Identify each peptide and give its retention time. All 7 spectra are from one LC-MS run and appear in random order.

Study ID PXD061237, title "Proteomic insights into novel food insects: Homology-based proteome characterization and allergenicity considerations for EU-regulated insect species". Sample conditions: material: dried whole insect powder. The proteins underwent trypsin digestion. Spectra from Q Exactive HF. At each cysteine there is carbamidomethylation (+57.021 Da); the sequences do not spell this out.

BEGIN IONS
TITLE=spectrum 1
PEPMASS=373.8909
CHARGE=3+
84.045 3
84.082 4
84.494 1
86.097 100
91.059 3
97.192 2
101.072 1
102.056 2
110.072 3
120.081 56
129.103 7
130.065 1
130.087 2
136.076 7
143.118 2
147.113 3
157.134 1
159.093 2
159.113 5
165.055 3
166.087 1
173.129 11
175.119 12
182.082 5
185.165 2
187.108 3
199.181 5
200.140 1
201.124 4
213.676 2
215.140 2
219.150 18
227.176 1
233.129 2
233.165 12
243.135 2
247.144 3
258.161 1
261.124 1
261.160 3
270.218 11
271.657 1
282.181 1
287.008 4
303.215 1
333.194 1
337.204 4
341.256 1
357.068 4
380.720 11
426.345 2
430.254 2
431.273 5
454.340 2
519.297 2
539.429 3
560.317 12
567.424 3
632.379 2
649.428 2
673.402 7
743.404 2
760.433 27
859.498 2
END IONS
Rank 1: LFVSLEQKR
Conf.: 0.99
Labelled peaks: 86.097 = immonium L/I, 120.081 = immonium F, 760.433 = y6, 219.150 = int(FV-CO), 560.317 = y4, 175.119 = y1, 233.165 = a2, 380.720 = y6++, 173.129 = int(SL-CO), 673.402 = y5, 431.273 = y3, 159.113 = int(VS-CO), 84.082 = immonium K-NH3, 201.124 = int(SL), 337.204 = y5++, 247.144 = int(FV), 187.108 = int(VS), 84.045 = immonium E-H2O, 261.160 = b2, 430.254 = y7++, 743.404 = y6-NH3, 859.498 = y7, 215.140 = int(LE-CO), 102.056 = immonium E, 243.135 = int(LE), 303.215 = y2, 101.072 = immonium Q, 271.657 = y4-H2O++
RT (min): 24.4

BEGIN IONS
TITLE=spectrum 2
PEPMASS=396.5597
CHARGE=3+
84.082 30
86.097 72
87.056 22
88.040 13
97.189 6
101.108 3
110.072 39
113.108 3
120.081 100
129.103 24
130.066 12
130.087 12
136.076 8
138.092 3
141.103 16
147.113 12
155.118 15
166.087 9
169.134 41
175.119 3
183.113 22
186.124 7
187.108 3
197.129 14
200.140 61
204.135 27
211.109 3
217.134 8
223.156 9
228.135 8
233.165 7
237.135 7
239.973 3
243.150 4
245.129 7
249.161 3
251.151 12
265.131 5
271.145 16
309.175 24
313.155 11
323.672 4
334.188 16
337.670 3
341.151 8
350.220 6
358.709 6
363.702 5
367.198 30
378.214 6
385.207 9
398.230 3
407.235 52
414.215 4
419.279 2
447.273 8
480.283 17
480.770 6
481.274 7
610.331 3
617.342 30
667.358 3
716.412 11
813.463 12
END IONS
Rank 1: NLFPVHIYGK
Conf.: 0.99
Labelled peaks: 120.081 = immonium F, 86.097 = immonium L/I, 200.140 = a2, 407.235 = y7++, 169.134 = int(PV-CO), 110.072 = immonium H, 617.342 = y5, 367.198 = y3, 84.082 = immonium K-NH3, 204.135 = y2, 129.103 = y1-H2O, 309.175 = y5++, 87.056 = a1, 480.283 = y4, 334.188 = int(PVH), 197.129 = int(PV), 130.087 = y1-NH3, 147.113 = y1, 251.151 = int(HI), 813.463 = y7, 716.412 = y6, 223.156 = int(HI-CO), 228.135 = b2, 136.076 = immonium Y, 217.134 = int(FP-CO), 447.273 = int(PVHI), 237.135 = int(VH), 481.274 = y8++ iso1, 245.129 = int(FP), 186.124 = y2-H2O, 480.770 = y8++, 358.709 = y6++, 350.220 = int(VHI), 414.215 = int(HIY), 187.108 = y2-NH3, 667.358 = int(PVHIYG), 211.109 = b2-NH3, 101.108 = immonium K
RT (min): 32.9

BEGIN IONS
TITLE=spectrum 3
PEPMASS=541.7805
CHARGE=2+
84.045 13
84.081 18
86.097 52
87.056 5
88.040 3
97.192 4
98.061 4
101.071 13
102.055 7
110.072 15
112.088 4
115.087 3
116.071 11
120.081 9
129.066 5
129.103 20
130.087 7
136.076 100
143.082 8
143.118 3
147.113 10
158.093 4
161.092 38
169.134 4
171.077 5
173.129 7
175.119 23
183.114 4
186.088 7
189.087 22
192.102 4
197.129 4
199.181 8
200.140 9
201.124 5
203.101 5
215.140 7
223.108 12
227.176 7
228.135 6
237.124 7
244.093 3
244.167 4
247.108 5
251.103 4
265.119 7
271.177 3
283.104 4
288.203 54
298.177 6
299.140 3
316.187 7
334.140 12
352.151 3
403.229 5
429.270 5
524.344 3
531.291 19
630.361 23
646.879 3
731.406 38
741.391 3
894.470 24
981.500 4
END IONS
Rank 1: TSYTVQDLR
Conf.: 0.99
Labelled peaks: 136.076 = immonium Y, 288.203 = y2, 86.097 = immonium L/I, 161.092 = a2, 731.406 = y6, 894.470 = y7, 630.361 = y5, 175.119 = y1, 189.087 = b2, 531.291 = y4, 101.071 = immonium Q, 84.045 = immonium Q-NH3, 223.108 = int(SY-CO), 334.140 = b3-H2O, 200.140 = int(VQ-CO), 265.119 = int(YT), 173.129 = int(TV-CO), 237.124 = int(YT-CO), 228.135 = int(VQ), 171.077 = b2-H2O, 201.124 = int(TV), 247.108 = int(YT-H2O), 403.229 = y3, 158.093 = y1-NH3, 183.114 = int(TV-H2O), 112.088 = immonium R-NH3, 251.103 = int(SY), 981.500 = y8, 244.093 = int(QD), 271.177 = y2-NH3, 352.151 = b3, 88.040 = immonium D
RT (min): 23.2

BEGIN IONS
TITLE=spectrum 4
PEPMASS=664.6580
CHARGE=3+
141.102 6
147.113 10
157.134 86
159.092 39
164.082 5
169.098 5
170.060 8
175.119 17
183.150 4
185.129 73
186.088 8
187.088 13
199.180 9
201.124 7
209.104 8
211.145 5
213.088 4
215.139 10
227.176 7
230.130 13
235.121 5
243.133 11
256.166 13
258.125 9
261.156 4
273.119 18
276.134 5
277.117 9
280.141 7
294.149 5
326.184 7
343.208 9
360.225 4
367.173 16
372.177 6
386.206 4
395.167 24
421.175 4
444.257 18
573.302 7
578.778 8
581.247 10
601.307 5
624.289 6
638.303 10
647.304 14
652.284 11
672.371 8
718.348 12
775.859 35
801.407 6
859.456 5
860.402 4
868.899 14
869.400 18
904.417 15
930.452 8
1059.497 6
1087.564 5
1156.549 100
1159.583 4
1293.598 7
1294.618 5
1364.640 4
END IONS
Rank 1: ALAWN(+0.98)AAHPEEEVETPAR
Conf.: 0.99
Labelled peaks: 1156.549 = y10, 157.134 = a2, 185.129 = b2, 159.092 = immonium W, 775.859 = y14++, 395.167 = int(N(+0.98)AAH), 444.257 = y4, 869.400 = y15++ iso1, 175.119 = y1, 904.417 = y16++, 647.304 = y11++, 868.899 = y15++, 256.166 = b3, 230.130 = int(AW-CO), 718.348 = y13++, 652.284 = b12-NH3++, 638.303 = y11-H2O++, 343.208 = y3, 258.125 = int(AW), 209.104 = int(AH), 930.452 = y8, 578.778 = y10++, 672.371 = y6, 573.302 = y5, 326.184 = y3-NH3, 280.141 = int(AAH), 1293.598 = y11, 1059.497 = y9, 141.102 = int(PA-CO), 801.407 = y7, 235.121 = int(HP), 169.098 = int(PA), 1364.640 = y12
RT (min): 30.6

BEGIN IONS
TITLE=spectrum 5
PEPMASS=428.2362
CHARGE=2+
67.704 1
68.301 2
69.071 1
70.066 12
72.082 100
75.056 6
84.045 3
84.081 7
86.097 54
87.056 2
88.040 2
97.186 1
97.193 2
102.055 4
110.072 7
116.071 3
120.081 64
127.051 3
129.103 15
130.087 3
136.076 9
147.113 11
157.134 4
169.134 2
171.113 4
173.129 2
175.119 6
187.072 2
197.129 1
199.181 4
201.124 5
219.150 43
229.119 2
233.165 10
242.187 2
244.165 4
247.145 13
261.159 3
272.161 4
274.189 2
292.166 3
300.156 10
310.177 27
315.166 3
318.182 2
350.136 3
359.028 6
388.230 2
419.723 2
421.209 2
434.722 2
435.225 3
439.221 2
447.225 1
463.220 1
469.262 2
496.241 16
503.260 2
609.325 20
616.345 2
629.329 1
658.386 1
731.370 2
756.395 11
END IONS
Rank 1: VFIGEYK
Conf.: 0.99
Labelled peaks: 72.082 = immonium V, 120.081 = immonium F, 86.097 = immonium L/I, 219.150 = a2, 310.177 = y2, 609.325 = y5, 496.241 = y4, 129.103 = y1-H2O, 247.145 = b2, 756.395 = y6, 147.113 = y1, 233.165 = int(FI-CO), 300.156 = int(IGE), 136.076 = immonium Y, 84.081 = immonium K-NH3, 102.055 = immonium E, 171.113 = int(IG), 261.159 = int(FI), 292.166 = y2-H2O, 130.087 = y1-NH3, 84.045 = immonium E-H2O, 350.136 = int(GEY), 421.209 = y3-H2O, 187.072 = int(GE), 439.221 = y3, 318.182 = int(FIG), 419.723 = parent-NH3++, 447.225 = int(FIGE), 463.220 = int(IGEY)
RT (min): 24.2

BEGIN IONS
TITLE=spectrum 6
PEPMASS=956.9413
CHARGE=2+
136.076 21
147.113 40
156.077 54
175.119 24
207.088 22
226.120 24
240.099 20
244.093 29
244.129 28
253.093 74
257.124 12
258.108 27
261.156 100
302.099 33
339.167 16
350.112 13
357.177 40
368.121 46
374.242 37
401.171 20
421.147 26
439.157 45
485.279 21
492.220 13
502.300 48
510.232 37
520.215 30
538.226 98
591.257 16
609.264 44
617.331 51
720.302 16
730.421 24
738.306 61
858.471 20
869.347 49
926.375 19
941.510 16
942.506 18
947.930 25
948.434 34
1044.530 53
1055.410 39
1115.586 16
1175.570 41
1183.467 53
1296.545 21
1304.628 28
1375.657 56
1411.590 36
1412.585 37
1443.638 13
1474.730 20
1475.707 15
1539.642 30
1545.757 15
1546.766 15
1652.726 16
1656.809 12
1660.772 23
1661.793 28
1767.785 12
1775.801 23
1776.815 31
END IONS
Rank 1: HN(+0.98)DAVAEMGEQIDQLNK
Conf.: 0.98
Labelled peaks: 261.156 = y2, 538.226 = b5, 253.093 = b2, 738.306 = b7, 1375.657 = y12, 1044.530 = y9, 1183.467 = b11, 617.331 = y5, 869.347 = b8, 502.300 = y4, 368.121 = b3, 439.157 = b4, 609.264 = b6, 1175.570 = y10, 147.113 = y1, 357.177 = int(QID), 1055.410 = b10, 374.242 = y3, 510.232 = a5, 1412.585 = b13 iso1, 1411.590 = b13, 948.434 = parent-NH3++, 302.099 = int(N(+0.98)DA), 1776.815 = y16 iso1, 1539.642 = b14, 520.215 = b5-H2O, 244.093 = int(DQ), 244.129 = y2-NH3, 1304.628 = y11, 258.108 = int(EQ), 421.147 = b4-H2O, 947.930 = parent-H2O++, 730.421 = y6, 1775.801 = y16, 1660.772 = y15, 1296.545 = b12, 485.279 = y4-NH3, 240.099 = int(EQ-H2O), 858.471 = y7, 1474.730 = y13, 926.375 = b9, 1652.726 = b15, 720.302 = b7-H2O, 591.257 = b6-H2O, 1546.766 = y14 iso1, 1545.757 = y14, 350.112 = b3-H2O
RT (min): 35.3

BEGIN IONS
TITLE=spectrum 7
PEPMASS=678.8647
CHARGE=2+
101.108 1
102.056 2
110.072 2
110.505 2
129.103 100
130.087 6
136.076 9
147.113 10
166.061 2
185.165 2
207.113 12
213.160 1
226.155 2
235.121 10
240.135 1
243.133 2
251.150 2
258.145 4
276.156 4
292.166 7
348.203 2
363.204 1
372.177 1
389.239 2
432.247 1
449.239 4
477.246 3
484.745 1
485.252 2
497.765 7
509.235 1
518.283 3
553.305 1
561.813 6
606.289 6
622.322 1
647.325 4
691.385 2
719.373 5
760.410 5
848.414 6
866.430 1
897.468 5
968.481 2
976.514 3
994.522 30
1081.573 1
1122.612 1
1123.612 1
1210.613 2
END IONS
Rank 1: AYKPHIEELEK
Conf.: 0.99
Labelled peaks: 129.103 = y1-H2O, 994.522 = y8, 207.113 = a2, 235.121 = int(PH), 147.113 = y1, 136.076 = immonium Y, 497.765 = y8++, 292.166 = int(YK), 606.289 = int(PHIEE), 130.087 = y1-NH3, 561.813 = y9++, 760.410 = y6, 897.468 = y7, 719.373 = int(PHIEEL), 647.325 = y5, 449.239 = y7++, 276.156 = y2, 258.145 = y2-H2O, 477.246 = int(PHIE), 976.514 = y8-H2O, 518.283 = y4, 110.072 = immonium H, 102.056 = immonium E, 348.203 = int(PHI), 226.155 = int(KP), 389.239 = y3, 251.150 = int(HI), 968.481 = b8, 243.133 = int(IE), 1210.613 = b10, 101.108 = immonium K, 1081.573 = b9, 372.177 = int(IEE), 509.235 = int(HIEE), 484.745 = b8++, 1123.612 = y9 iso1, 363.204 = b3, 1122.612 = y9
RT (min): 19.1